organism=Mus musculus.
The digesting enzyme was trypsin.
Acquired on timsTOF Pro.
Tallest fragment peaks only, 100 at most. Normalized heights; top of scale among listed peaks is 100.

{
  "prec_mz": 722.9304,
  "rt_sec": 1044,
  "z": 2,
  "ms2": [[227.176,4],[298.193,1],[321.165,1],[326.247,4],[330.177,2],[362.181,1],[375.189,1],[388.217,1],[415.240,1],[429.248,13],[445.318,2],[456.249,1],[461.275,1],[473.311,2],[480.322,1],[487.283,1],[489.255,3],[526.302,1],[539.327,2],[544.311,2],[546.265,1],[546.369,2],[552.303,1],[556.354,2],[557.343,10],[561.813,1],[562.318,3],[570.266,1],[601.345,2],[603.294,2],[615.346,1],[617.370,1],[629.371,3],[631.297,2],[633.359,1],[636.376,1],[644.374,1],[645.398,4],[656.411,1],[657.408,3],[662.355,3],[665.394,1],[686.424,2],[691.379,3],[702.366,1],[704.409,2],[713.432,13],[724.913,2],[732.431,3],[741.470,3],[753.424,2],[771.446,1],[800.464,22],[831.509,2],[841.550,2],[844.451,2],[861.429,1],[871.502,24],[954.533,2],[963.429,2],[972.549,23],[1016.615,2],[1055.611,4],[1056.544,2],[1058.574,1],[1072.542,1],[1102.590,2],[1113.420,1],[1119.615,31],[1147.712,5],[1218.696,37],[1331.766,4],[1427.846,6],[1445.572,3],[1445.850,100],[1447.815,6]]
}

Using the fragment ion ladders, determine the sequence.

Precursor record: m/z 722.9304 | charge 2+ | neutral mass 1443.846 Da.

With water plus a proton (19.018) as the starting point, the y ladder from the C-terminus reads:
y ion 429.248: +410.230 = a stretch of undetermined residues
y ion 557.343: +128.095 = K
y ion 656.411: +99.068 = V
y ion 713.432: +57.021 = G
y ion 800.464: +87.032 = S
y ion 871.502: +71.038 = A
y ion 972.549: +101.047 = T
y ion 1119.615: +147.066 = F
y ion 1218.696: +99.081 = V
y ion 1331.766: +113.070 = L/I
From the end of the y ladder to the whole peptide (MH+): 113.09 = L/I

The b series goes from the N-terminus, and its starting value is a proton (1.007):
b2 227.176: +226.169 = perhaps L/I + L/I
b3 326.247: +99.071 = V
b4 473.311: +147.064 = F
b6 645.398: +172.087 = a gap that may be A + T (this step gives no order)
b7 732.431: +87.033 = S
b ion 1016.615: +284.184 = a gap that may be K + R (this step gives no order)
From the final b ion to the whole peptide (MH+ minus water): 410.23 = a stretch of undetermined residues

What the steps support is LLVFTASGVK{410.230}; they leave the rest open. L is written for L/I.

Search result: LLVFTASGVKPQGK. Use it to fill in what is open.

410.230 Da is PQGK, whose residues add up to 410.228.
Its calculated mass is 1443.845 Da, and the precursor gives 1443.846.

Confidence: confident
Matched peaks: 1218.696 = y12; 1119.615 = y11; 871.502 = y9; 972.549 = y10; 800.464 = y8; 429.248 = y4; 713.432 = y7; 557.343 = y5; 1331.766 = y13; 645.398 = b6; 227.176 = b2; 326.247 = b3; 732.431 = b7; 954.533 = y10-18; 473.311 = b4; 1102.590 = y11-17; 1016.615 = b10; 445.318 = a4; 556.354 = b5-18; 771.446 = b8-18; 461.275 = internal LVFT; 656.411 = y6